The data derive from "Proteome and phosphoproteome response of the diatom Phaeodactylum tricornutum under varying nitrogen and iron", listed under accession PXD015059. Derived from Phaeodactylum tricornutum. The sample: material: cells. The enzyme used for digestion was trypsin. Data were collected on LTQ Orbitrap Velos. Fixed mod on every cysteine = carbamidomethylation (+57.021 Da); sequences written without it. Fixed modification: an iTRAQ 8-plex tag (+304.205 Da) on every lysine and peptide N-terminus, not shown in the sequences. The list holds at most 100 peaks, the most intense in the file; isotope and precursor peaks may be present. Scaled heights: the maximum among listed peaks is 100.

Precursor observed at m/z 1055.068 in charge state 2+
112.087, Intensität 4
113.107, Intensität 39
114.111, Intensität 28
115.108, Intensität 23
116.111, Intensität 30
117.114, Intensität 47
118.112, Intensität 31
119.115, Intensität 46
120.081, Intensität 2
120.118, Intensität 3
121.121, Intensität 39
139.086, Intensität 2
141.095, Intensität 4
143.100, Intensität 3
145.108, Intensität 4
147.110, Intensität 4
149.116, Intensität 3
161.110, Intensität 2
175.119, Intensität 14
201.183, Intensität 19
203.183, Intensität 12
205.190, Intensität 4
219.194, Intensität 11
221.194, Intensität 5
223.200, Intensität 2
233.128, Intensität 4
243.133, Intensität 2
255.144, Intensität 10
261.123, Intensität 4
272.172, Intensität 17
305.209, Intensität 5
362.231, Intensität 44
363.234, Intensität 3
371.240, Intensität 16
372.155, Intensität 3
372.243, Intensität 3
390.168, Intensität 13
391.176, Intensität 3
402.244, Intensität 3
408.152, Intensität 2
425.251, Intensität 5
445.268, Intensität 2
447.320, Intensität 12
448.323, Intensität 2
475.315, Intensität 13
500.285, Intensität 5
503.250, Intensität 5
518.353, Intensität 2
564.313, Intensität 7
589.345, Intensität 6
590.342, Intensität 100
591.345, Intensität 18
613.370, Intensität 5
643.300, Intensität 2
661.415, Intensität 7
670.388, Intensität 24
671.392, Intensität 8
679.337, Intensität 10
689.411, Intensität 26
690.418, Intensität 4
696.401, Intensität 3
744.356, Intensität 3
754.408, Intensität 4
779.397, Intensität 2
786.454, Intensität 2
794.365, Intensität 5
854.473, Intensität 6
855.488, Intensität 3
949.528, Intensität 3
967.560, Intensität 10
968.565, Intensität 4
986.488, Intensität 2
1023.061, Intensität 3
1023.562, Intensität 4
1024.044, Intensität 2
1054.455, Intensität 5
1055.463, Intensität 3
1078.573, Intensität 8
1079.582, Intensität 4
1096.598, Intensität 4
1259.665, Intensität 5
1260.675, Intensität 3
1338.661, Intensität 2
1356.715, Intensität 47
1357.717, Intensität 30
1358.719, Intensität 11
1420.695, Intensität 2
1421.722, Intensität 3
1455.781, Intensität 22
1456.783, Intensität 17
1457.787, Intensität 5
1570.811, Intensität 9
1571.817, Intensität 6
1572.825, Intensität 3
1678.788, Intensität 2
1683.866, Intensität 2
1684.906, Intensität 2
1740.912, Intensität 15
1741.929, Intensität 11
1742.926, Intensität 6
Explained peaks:
175.12	y1+
272.17	y2+
371.24	y3+
500.29	y4+
613.37	y5+
1420.70	y12+
362.23	b1+
475.32	b2+
590.34	b3+
689.41	b4+
786.45	b5+
949.53	b6+
1078.57	b7+
255.14	y2-NH3+
696.40	y6-CH4SO+
854.47	y8-CH4SO+
967.56	y9-CH4SO+
1096.60	y10-CH4SO+
1259.67	y11-CH4SO+
1356.72	y12-CH4SO+
1455.78	y13-CH4SO+
1570.81	y14-CH4SO+
447.32	a2+
661.42	a4+
1023.06	prec-CH4SO++
233.13	int(PY-CO)
243.13	int(EI)
261.12	int(PY)
372.16	int(PYE-H2O)
390.17	int(PYE)
503.25	int(PYEI)
112.09	immonium R-NH3
113.11	reporter ion
114.11	reporter ion
115.11	reporter ion
116.11	reporter ion
117.11	reporter ion
118.11	reporter ion
119.12	reporter ion
120.12	reporter ion
121.12	reporter ion
363.23	b1+ M+1
372.24	y3+ M+1
448.32	a2+ M+1
591.35	b3+ M+1
690.42	b4+ M+1
968.57	y9-CH4SO+ M+1
1023.56	prec-CH4SO++ M+1
1079.58	b7+ M+1
1260.68	y11-CH4SO+ M+1
1357.72	y12-CH4SO+ M+1
1358.72	y12-CH4SO+ M+2
1456.78	y13-CH4SO+ M+1
1457.79	y13-CH4SO+ M+2
1571.82	y14-CH4SO+ M+1
1572.83	y14-CH4SO+ M+2
Peptide call: GIDVPYEIGTM[Oxidation]IEVPR
Confidence: almost certain
Molecular formula: C87[13C]7H153N22[15N]O29S | Calculated mass: 2108.1130 Da | Matched intensity: 78% | Protein: pyruvate, phosphate dikinase (PTTT1_LOCUS15500, A0A8J9X186) | Taxon: Phaeodactylum tricornutum | Observed mass: 2108.121 Da